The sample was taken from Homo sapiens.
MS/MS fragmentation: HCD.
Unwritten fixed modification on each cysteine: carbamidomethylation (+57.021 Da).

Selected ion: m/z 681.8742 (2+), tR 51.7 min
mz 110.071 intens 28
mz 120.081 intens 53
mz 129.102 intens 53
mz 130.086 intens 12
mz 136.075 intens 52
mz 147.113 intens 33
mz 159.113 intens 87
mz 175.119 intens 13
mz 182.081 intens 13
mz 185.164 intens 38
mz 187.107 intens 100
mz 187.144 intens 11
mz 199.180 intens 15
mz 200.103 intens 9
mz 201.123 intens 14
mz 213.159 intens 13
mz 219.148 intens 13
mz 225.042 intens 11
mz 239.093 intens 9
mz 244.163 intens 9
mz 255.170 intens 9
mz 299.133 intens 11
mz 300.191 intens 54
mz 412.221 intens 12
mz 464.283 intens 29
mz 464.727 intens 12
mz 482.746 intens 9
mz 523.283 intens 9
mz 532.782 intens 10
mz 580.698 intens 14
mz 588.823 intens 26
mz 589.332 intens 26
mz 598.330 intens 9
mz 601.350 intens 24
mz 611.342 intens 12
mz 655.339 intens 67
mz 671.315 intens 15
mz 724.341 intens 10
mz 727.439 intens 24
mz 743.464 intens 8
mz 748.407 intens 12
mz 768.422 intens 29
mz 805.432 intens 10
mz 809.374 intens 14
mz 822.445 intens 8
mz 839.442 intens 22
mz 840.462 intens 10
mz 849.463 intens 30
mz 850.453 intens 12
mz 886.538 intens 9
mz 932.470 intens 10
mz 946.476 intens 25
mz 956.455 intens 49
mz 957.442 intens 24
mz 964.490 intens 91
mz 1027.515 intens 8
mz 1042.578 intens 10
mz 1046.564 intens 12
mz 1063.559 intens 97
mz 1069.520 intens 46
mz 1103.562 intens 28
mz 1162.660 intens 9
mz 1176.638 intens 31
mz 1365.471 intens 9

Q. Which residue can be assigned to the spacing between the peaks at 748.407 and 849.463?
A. Subtraction gives 101.056, which matches the residue mass of threonine (T) (101.048).

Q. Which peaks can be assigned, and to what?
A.
147.113  y1 +K
464.283  y4 +GLF
601.350  y5 +H
748.407  y6 +F
849.463  y7 +T
964.490  y8 +D
482.746  y8^2
1063.559  y9 +V
1176.638  y10 +I
588.823  y10^2
187.107  b2 +SV
300.191  b3 +I
129.102  y1-18
130.086  y1-17
946.476  y8-18
523.283  y9-18^2
159.113  a2
185.164  internal-VI-28
213.159  internal-VI
110.071  H immonium
120.081  F immonium

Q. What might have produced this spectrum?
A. SVIVDTFHGLFK (0.98)

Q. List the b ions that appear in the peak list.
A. b2 and b3.

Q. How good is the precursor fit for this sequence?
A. Using the theoretical m/z of 681.8744, one obtains an error of -0.4 ppm.

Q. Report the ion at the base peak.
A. At m/z 187.107 the ion is b2, which denotes the first 2 residues (SV), charge 1+.